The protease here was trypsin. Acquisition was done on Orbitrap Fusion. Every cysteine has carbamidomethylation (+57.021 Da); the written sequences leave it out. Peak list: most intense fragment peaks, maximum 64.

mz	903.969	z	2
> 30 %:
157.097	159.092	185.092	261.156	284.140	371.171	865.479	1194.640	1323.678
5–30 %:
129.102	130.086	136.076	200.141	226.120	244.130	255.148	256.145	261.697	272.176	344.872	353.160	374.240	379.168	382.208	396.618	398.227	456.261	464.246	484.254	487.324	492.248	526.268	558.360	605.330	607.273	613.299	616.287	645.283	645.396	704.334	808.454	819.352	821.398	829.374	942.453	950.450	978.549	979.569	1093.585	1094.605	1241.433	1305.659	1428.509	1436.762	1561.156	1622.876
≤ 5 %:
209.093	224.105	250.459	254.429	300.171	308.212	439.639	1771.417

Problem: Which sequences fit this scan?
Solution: SPWIETDIGYSALINK, probability 99%

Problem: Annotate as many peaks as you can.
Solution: y2 at 261.156, y3 at 374.240, y4 at 487.324, y5 at 558.360, y6 at 645.396, y7 at 808.454, y8 at 865.479, y9 at 978.549, y10 at 1093.585, y11 at 1194.640, y12 at 1323.678, y13 at 1436.762, b2 at 185.092, b3 at 371.171, b4 at 484.254, b5 at 613.299, b7 at 829.374, b8 at 942.453, y1-H2O at 129.102, y1-NH3 at 130.086, y2-NH3 at 244.130, y12-H2O at 1305.659, b3-H2O at 353.160, a2 at 157.097, a4 at 456.261, internal PW-CO at 256.145, internal WI-CO at 272.176, internal PW at 284.140, internal WI at 300.171, internal PWIE at 526.268, imm. Y at 136.076, imm. W at 159.092

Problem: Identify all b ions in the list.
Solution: b2, b3, b4, b5, b7 and b8.

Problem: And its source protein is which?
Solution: Sulfotransferase 2A1 (Sult2a1, P52843), residues 75 to 90.

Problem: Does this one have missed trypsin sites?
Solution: Missed sites: 0.